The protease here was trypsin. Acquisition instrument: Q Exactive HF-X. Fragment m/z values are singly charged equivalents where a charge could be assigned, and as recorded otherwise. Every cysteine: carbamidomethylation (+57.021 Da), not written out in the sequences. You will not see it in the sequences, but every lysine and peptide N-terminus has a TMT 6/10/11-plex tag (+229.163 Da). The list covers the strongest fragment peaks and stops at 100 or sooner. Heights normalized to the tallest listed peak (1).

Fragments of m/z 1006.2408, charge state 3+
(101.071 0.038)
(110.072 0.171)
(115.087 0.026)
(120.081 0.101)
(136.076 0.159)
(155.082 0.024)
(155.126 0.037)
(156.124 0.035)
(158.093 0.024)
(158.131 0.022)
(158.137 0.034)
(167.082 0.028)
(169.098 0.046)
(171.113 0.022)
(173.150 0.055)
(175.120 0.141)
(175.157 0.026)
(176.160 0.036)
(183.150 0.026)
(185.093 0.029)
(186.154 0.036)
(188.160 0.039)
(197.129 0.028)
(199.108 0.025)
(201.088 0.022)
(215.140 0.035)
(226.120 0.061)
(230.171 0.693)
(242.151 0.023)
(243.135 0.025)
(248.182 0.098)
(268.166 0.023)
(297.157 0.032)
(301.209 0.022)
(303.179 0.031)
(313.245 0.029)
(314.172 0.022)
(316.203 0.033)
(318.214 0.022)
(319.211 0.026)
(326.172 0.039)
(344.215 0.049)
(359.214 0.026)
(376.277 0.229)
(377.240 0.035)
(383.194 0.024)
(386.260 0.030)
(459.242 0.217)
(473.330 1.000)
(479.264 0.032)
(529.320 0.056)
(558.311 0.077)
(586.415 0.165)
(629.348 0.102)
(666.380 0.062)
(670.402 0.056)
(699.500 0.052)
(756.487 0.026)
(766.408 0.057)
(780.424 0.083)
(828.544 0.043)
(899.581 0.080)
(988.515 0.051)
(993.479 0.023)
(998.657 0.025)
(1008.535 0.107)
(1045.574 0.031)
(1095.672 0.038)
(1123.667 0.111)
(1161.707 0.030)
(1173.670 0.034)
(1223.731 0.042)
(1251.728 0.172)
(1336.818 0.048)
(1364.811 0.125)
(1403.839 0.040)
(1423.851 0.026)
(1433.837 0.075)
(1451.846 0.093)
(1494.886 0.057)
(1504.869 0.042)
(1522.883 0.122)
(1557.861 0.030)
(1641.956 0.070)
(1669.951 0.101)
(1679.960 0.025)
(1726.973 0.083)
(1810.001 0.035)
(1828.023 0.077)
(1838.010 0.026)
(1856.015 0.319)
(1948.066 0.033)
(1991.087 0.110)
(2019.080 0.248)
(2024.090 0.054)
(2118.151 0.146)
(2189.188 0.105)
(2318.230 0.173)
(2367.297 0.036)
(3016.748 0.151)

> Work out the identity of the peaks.
immonium Q: 101.071
immonium H: 110.072
immonium F: 120.081
immonium Y: 136.076
int. VA: 171.113
int. AE: 201.088
int. EI-28: 215.140
intact tag: 230.171
int. QL: 242.151
int. EI: 243.135
int. AEI: 314.172
b1: 344.215
y1: 376.277
b2: 459.242
y2: 473.330
b3: 558.311
y3: 586.415
b4: 629.348
y4: 699.500
b5: 766.408
y5: 828.544
y6: 899.581
y7: 998.657
a6: 1095.672
b6: 1123.667
y8: 1161.707
a7: 1223.731
b7: 1251.728
a8: 1336.818
b8: 1364.811
a9: 1423.851
b9-18: 1433.837
b9: 1451.846
a10: 1494.886
b10-18: 1504.869
b10: 1522.883
a11: 1641.956
b11: 1669.951
b12: 1726.973
a13: 1828.023
b13-18: 1838.010
b13: 1856.015
a14: 1991.087
b14: 2019.080
b15: 2118.151
b16: 2189.188
b17: 2318.230

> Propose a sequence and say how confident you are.
NDVAHKQLSAFGEYVAEILPK
Posterior probability: 99%

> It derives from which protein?
NADH dehydrogenase [ubiquinone] iron-sulfur protein 3, mitochondrial (NDUFS3, O75489), residues 51 to 71.

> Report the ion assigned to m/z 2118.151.
The ion b15 gives the peak at m/z 2118.151; it corresponds to the first 15 residues (NDVAHKQLSAFGEYV), charge 1+.